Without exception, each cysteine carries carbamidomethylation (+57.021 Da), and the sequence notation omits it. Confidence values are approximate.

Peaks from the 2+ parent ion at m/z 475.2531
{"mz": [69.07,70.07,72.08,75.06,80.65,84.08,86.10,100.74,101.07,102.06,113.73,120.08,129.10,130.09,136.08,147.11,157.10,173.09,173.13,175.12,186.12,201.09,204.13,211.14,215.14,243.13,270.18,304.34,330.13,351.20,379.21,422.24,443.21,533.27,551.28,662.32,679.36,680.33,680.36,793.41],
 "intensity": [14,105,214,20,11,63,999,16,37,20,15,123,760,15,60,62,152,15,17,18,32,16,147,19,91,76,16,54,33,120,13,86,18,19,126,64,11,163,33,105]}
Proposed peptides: {"GVIEEAFGK": 0.99}
PTMs: none | Molecular formula: C43H68N10O14 | Calculated monoisotopic mass: 948.4916 Da | Precursor error: +0.0 ppm | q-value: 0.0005 | Neutral mass: 948.492 Da | Cleavage: one end was not made by the enzyme | Residues whose order the peaks leave open: G1-V2
Fragment ions: V immonium (72.08), K-NH3 immonium (84.08), L/I immonium (86.10), E immonium (102.06), F immonium (120.08), a2 (129.10), y1-NH3 (130.09), y1 (147.11), b2 (157.10), internal-EA-CO (173.09), y2-H2O (186.12), internal-EA (201.09), y2 (204.13), internal-IE-CO (215.14), internal-IE (243.13), b3 (270.18), internal-EEA (330.13), y3 (351.20), y4 (422.24), internal-IEEA (443.21), y5-H2O (533.27), y5 (551.28), y6-H2O (662.32), y6 (680.33), y7 (793.41)

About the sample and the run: Proteolysis: trypsin. Spectrometer: Q Exactive.